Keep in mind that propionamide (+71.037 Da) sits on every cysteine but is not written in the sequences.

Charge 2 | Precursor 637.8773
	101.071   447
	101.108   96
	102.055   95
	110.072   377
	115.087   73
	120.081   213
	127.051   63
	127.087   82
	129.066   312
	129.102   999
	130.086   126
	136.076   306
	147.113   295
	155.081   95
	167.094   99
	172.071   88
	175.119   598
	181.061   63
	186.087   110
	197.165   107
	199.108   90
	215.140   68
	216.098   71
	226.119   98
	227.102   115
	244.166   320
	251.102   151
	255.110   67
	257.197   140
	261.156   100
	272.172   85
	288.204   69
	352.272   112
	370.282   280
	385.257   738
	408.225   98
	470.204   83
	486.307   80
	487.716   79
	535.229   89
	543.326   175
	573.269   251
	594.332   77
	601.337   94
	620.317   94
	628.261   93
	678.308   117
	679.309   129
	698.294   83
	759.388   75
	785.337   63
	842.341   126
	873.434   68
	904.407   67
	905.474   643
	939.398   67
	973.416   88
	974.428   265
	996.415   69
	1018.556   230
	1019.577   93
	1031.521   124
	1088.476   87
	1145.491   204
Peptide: KKLPVDSVFNK
How sure: 99%
Molecular formula: C59H99N15O16 | Calculated monoisotopic mass: 1273.7394 Da | Error: +0.5 ppm | Cleavages seen: 6 of 10 | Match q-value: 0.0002 | From protein: RNA-binding protein 25 (RBM25, P49756) | Protein positions: 687-697 | Protein's organism: Homo sapiens | Order taken from the database: P4-D6, S7-V8
Fragment ions: 129.10 [y1-H2O]; 905.47 [y8]; 147.11 [y1]; 370.28 [b3]; 1018.56 [y9]; 120.08 [Imm-F]; 257.20 [b2]; 130.09 [y1-NH3]; 352.27 [b3-H2O]; 261.16 [y2]; 408.23 [y3]; 101.11 [a1]; 594.33 [y5]

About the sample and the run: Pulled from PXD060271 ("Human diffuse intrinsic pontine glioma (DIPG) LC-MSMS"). This sample is of Homo sapiens origin. Cleaved with trypsin. Spectra were acquired by HCD fragmentation; the instrument was Q Exactive HF.